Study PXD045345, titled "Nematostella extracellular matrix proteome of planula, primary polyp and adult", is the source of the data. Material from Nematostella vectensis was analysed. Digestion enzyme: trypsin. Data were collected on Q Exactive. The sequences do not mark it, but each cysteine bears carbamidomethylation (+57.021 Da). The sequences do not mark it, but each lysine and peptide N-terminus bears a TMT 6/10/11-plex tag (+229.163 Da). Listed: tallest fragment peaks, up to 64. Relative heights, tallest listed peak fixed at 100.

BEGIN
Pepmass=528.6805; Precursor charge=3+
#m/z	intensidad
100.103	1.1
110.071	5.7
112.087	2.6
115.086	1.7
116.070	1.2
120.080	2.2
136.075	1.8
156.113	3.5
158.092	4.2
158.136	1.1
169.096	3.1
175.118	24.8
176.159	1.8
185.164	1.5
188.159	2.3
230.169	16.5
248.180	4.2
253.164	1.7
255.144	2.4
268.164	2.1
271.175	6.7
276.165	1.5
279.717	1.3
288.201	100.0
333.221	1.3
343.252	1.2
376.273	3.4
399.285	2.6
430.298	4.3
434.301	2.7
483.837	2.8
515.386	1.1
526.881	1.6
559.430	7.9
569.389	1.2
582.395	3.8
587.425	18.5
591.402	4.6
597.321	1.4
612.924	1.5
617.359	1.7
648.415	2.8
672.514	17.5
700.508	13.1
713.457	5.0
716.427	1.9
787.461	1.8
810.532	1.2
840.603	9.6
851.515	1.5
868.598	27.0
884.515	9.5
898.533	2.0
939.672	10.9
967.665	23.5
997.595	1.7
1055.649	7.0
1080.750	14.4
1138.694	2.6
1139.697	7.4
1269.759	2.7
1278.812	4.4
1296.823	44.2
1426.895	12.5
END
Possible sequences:
  KLPAVLTDIR (0.99)
Modified residues: only the fixed ones
Calculated monoisotopic mass: 1583.0176 Da
Matched intensity: 79%
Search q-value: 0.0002
Protein's organism: Nematostella vectensis
Observed mass: 1583.020 Da
Residues whose order the peaks leave open: none
Assignments: y2 (288.20), b8 (1296.82), b4 (868.60), y1 (175.12), b5 (967.67), b1 (587.43), a2 (672.51), cleaved tag (230.17), b6 (1080.75), b2 (700.51), a5 (939.67), a4 (840.60), y8 (884.52), a1 (559.43), y2-NH3 (271.18), b7++ (591.40), b8-H2O (1278.81), y1-NH3 (158.09), b7-H2O++ (582.40), int PA (169.10), b3++ (399.29), imm(R-NH3) (112.09), int PAV (268.16), y6 (716.43), y7 (787.46), y9 (997.60), y5 (617.36), int PAVLTD (597.32)